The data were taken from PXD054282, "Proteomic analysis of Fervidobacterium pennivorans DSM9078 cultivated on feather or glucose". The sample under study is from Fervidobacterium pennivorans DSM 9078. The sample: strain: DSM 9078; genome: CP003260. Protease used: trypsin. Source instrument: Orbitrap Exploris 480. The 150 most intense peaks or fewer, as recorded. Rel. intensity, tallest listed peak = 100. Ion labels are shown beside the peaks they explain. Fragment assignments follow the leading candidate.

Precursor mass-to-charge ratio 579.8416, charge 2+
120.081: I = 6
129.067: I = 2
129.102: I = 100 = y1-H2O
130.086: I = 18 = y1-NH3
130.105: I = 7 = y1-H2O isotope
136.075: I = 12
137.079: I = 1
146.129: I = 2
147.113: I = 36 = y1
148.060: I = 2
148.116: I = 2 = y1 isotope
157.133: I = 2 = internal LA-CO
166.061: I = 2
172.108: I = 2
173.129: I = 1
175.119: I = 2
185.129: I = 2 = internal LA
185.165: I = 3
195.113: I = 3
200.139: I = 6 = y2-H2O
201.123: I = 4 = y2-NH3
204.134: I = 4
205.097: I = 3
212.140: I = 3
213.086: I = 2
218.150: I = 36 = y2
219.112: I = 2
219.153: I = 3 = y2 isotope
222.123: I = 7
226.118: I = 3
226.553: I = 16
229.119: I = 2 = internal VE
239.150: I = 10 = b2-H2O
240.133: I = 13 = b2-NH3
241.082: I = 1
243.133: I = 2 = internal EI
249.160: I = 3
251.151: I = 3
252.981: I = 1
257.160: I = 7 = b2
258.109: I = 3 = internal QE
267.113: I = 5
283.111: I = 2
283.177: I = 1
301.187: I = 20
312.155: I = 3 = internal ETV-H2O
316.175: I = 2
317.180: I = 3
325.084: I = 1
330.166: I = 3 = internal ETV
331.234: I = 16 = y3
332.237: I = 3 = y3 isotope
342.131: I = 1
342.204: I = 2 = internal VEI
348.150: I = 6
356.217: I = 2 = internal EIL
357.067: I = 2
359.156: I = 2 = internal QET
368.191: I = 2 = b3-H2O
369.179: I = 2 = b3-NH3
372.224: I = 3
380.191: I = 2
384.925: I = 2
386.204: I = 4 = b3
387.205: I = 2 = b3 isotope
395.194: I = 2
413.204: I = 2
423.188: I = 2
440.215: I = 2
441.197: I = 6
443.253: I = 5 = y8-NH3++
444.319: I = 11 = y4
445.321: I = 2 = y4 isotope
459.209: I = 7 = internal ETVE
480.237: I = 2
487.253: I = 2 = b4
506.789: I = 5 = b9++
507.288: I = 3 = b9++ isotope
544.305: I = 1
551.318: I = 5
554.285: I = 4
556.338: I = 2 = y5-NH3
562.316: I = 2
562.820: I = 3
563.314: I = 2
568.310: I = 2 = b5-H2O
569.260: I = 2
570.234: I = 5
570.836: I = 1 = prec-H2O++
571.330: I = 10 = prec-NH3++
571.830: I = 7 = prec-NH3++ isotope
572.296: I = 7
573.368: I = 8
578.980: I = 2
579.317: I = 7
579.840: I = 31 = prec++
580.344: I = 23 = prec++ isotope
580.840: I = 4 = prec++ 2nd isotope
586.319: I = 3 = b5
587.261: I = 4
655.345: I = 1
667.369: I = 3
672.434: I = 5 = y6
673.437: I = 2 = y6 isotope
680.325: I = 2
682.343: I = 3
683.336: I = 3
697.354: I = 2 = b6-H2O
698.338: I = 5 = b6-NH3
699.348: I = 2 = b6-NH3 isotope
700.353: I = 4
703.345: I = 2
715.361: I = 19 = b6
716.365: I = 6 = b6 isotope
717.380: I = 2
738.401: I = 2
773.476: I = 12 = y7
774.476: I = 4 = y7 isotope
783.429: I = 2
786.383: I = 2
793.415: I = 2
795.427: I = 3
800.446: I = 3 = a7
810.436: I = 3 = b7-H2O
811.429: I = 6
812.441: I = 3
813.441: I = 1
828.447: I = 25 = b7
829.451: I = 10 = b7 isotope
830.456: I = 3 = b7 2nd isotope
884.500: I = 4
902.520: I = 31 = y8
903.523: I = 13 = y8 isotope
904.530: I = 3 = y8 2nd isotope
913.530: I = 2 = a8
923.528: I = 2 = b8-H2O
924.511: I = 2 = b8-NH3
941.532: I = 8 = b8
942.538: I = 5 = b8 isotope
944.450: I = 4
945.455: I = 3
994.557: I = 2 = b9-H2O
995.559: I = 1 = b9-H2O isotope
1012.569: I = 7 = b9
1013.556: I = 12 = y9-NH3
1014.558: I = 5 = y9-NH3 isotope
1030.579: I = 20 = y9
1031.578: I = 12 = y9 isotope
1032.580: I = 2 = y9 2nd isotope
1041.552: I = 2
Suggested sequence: KQETVEILAK (firm)
Molecular formula: C51H91N13O17
Theoretical neutral mass: 1157.6656 Da
Mass error: +2.6 ppm
Explained intensity: 71%
Cleavages seen: 9 of 9
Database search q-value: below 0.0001
Organism: Fervidobacterium pennivorans
Specificity: one end was not made by the enzyme
Residues the ladder does not order: none